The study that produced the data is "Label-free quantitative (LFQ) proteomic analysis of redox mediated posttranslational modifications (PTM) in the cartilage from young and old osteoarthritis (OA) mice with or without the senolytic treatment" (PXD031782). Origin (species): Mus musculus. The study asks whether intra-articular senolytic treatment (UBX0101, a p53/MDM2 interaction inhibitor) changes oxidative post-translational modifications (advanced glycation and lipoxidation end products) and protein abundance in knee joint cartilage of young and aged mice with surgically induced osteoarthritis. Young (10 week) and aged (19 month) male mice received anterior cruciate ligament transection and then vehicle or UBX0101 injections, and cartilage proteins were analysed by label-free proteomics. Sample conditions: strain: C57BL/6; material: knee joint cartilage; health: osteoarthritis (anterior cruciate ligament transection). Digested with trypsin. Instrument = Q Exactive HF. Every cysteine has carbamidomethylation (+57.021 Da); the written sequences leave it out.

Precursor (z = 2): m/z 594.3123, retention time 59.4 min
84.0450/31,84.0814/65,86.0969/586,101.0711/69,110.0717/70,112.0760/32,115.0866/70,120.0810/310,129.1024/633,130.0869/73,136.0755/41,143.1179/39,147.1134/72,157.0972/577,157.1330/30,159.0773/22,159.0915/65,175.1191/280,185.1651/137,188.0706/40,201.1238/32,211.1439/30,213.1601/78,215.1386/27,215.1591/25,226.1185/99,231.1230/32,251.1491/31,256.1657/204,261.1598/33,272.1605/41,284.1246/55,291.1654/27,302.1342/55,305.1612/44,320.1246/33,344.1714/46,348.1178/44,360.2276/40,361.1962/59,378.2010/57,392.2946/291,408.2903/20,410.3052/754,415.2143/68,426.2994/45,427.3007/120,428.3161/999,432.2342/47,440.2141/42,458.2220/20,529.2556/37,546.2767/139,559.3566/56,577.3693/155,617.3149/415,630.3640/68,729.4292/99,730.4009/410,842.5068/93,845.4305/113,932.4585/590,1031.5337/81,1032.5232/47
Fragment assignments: y1 +R at 175.1191, y2 +W at 361.1962, y3 +A at 432.2342, y4 +N at 546.2767, y5 +A at 617.3149, y6 +I at 730.4009, y7 +D at 845.4305, y8 +S at 932.4585, y9 +V at 1031.5337, b1 +(+43.01)-L at 157.0972, b2 +V at 256.1657, b4 +SD at 458.2220, y2-NH3 at 344.1714, y3-NH3 at 415.2143, y4-NH3 at 529.2556, b4-H2O at 440.2141, a1 at 129.1024, internal VSD-H2O at 284.1246, internal VSD at 302.1342, L/I immonium at 86.0969, W immonium at 159.0915
Best candidate: (+43.01)-LVSDIANAWR
Conf.: highly likely
Mods: carbamylation on the N-terminus
Monoisotopic mass: 1186.6095 Da
Mass error: +0.5 ppm
Cleavages seen: 9 of 9
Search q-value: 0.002
Protein: Alpha-actinin-3 (Actn3, O88990)
Location: 373-382
Protein's organism: Mus musculus